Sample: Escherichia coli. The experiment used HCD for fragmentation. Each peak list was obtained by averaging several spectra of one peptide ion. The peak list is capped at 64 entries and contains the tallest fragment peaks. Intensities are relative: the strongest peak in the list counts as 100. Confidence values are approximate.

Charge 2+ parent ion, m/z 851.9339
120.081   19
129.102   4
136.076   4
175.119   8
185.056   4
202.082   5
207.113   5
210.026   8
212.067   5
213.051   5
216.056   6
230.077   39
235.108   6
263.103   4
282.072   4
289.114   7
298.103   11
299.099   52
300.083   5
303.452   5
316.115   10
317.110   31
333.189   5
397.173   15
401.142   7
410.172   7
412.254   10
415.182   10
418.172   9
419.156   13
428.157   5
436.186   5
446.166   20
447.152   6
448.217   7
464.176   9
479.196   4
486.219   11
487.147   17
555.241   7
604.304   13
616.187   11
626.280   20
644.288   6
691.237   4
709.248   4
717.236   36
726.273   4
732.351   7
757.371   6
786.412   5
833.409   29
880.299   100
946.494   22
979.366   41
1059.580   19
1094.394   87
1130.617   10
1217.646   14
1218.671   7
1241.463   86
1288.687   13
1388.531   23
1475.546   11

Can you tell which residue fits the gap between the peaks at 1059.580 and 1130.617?
Measured gap 71.037 versus residue mass 71.037: a match to alanine (A).

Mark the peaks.
| m/z | ion |
|---|---|
| 175.119 | y1 |
| 333.189 | y3 |
| 448.217 | y4 |
| 604.304 | y6 |
| 833.409 | y8 |
| 946.494 | y9 |
| 1059.580 | y10 |
| 1130.617 | y11 |
| 1217.646 | y12 |
| 1288.687 | y13 |
| 316.115 | b3 |
| 415.182 | b4 |
| 486.219 | b5 |
| 644.288 | b7 |
| 757.371 | b8 |
| 298.103 | b3-H2O |
| 397.173 | b4-H2O |
| 555.241 | b6-H2O |
| 626.280 | b7-H2O |

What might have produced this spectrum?
ADS[Acetyl]VASALITQGVDASR (prob. 99%)

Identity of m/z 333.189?
Assignment for m/z 333.189: y3, i.e. the last 3 residues (ASR), charge 1+.

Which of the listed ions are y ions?
y1, y3, y4, y6, y8, y9, y10, y11, y12 and y13.

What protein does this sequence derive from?
Probable lipoprotein YiaD (yiaD, P37665), residues 169 to 185.